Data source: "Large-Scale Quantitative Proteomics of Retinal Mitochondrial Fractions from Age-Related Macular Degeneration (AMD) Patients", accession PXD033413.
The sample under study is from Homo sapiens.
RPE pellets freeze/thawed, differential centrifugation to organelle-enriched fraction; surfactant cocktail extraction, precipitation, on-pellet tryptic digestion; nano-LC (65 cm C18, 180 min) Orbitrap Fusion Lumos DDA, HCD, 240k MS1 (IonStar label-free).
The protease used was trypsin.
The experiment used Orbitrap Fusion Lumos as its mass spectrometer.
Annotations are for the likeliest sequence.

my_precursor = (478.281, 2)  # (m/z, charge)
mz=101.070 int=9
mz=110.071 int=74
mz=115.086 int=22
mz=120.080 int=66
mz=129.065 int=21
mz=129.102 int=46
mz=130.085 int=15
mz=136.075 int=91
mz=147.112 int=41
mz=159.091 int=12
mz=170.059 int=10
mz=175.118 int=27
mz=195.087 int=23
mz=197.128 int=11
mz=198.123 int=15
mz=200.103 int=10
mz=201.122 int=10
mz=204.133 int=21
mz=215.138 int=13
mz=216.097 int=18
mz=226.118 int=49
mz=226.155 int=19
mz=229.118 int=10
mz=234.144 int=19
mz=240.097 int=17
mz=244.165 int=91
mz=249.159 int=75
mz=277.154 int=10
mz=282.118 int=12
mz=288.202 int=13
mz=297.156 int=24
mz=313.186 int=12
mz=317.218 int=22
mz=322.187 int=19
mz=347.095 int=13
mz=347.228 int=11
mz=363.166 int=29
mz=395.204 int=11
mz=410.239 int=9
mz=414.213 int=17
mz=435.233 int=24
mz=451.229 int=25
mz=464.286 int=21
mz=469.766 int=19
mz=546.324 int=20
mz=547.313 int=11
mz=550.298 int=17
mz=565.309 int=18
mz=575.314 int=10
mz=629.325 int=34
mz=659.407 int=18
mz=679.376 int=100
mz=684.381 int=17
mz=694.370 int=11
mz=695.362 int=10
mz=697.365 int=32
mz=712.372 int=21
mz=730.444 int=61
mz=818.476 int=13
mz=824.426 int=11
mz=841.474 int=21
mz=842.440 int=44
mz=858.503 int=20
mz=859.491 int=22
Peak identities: y1 +K 147.112, y2 +S 234.144, y3 +L 347.228, y5 +AQ 546.324, y6 +I 659.407, y7 +A 730.444, y8 +Q 858.503, b2 +PQ 226.118, b3 +A 297.156, b4 +I 410.239, y1-H2O 129.102, y1-NH3 130.085, y8-NH3 841.474, a2 198.123, parent-NH3++ 469.766, int. QAI 313.186, immonium Q 101.070
Top hit: PQAIAQLSK (high)
Mods: none | Molecular formula: C42H74N12O13 | Cleavages seen: 7 of 8 | Cleavage: one end was not made by the enzyme